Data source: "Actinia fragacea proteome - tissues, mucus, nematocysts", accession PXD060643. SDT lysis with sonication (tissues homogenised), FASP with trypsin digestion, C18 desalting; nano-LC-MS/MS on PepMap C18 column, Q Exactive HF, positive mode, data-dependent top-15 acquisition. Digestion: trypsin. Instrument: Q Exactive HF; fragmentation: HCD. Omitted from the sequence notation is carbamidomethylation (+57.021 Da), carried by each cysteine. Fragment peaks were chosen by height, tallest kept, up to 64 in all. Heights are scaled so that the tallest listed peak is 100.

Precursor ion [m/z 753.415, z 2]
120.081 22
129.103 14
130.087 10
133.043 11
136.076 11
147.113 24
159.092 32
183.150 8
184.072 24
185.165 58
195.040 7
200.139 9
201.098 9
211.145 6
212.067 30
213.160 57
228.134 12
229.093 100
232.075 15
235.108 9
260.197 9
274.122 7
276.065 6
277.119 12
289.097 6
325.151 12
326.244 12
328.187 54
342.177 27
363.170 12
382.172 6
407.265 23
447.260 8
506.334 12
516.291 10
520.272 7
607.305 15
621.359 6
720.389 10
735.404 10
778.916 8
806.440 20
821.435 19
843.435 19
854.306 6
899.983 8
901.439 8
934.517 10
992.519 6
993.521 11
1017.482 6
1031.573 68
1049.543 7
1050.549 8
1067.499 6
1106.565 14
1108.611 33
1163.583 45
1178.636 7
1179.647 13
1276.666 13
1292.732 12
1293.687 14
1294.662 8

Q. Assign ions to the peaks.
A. 147.113 (y1 +K) | 520.272 (y5) | 607.305 (y6 +S) | 720.389 (y7 +I) | 821.435 (y8 +T) | 934.517 (y9 +L) | 1031.573 (y10 +P) | 516.291 (y10^2+) | 1178.636 (y11 +F) | 213.160 (b2 +LV) | 328.187 (b3 +D) | 129.103 (y1-18) | 130.087 (y1-17) | 200.139 (y2-18) | 185.165 (a2) | 120.081 (immonium F)

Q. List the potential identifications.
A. LVDFPLTISSQSAK (prob. 0.99)

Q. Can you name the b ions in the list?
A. b2 and b3.

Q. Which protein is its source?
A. Biliverdin reductase A-like (LOC116290024, A0A6P8HCP8, Actinia tenebrosa), residues 90 to 103.